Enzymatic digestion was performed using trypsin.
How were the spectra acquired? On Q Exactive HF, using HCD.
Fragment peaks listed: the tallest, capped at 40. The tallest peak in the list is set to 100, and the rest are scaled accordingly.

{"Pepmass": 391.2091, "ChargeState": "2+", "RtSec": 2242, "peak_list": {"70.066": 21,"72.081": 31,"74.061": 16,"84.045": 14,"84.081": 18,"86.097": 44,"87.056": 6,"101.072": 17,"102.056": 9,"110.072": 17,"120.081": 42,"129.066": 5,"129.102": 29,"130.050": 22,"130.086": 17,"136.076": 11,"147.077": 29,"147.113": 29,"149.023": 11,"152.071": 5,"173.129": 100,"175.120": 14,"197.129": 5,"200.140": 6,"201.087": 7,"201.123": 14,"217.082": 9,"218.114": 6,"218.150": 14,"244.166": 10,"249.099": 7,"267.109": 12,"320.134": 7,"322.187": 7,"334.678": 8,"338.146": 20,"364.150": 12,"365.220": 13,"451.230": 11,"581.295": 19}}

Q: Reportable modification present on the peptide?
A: Nope.

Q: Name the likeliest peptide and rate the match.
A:
  TVTDFAK, 95%

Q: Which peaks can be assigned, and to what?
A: 72.08 -> imm V; 74.06 -> a(1); 84.08 -> imm K-17; 120.08 -> imm F; 129.10 -> y(1)-18; 130.09 -> y(1)-17; 147.11 -> y(1); 173.13 -> a(2); 200.14 -> y(2)-18; 201.12 -> b(2); 217.08 -> internal-TD; 218.15 -> y(2); 364.15 -> internal-TDF; 365.22 -> y(3); 581.30 -> y(5)